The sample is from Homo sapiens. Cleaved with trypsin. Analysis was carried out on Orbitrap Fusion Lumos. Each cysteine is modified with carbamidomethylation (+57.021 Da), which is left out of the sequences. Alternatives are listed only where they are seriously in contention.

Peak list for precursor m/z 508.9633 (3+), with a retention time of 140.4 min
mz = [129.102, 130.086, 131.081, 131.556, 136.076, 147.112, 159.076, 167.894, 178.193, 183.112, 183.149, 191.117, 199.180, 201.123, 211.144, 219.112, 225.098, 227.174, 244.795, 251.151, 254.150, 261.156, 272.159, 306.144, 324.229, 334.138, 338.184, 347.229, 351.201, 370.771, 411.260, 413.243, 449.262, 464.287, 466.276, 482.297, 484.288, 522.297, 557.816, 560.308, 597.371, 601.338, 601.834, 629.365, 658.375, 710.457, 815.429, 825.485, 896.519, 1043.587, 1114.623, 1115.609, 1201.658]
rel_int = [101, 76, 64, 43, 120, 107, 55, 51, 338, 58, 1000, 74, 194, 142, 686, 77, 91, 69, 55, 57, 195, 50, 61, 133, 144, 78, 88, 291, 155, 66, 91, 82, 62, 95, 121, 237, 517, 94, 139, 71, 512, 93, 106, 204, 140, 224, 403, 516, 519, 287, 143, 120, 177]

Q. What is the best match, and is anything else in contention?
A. PLLSAFADIIHSLK
Conf.: high
Other candidates: none

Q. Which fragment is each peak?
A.
m/z 129.102: y1-18
m/z 130.086: y1-17
m/z 131.081: int(SA-28)
m/z 147.112: y1
m/z 159.076: int(SA)
m/z 183.112: int(LS-18)
m/z 183.149: a2
m/z 191.117: int(AF-28)
m/z 199.180: int(LL-28)
m/z 201.123: int(LS)
m/z 211.144: b2
m/z 219.112: int(AF)
m/z 225.098: int(HS)
m/z 227.174: int(LL)
m/z 251.151: int(IH)
m/z 254.150: int(LSA-18)
m/z 272.159: int(LSA)
m/z 306.144: int(SAF)
m/z 324.229: b3
m/z 334.138: int(FAD)
m/z 338.184: int(IHS)
m/z 347.229: y3
m/z 411.260: b4
m/z 413.243: y7^2
m/z 464.287: b5-18
m/z 466.276: y4-18
m/z 482.297: b5
m/z 484.288: y4
m/z 522.297: y9^2
m/z 557.816: y10^2
m/z 597.371: y5
m/z 601.338: y11^2
m/z 601.834: y11^2+i
m/z 629.365: b6
m/z 710.457: y6
m/z 815.429: b8
m/z 825.485: y7
m/z 896.519: y8
m/z 1043.587: y9
m/z 1114.623: y10
m/z 1201.658: y11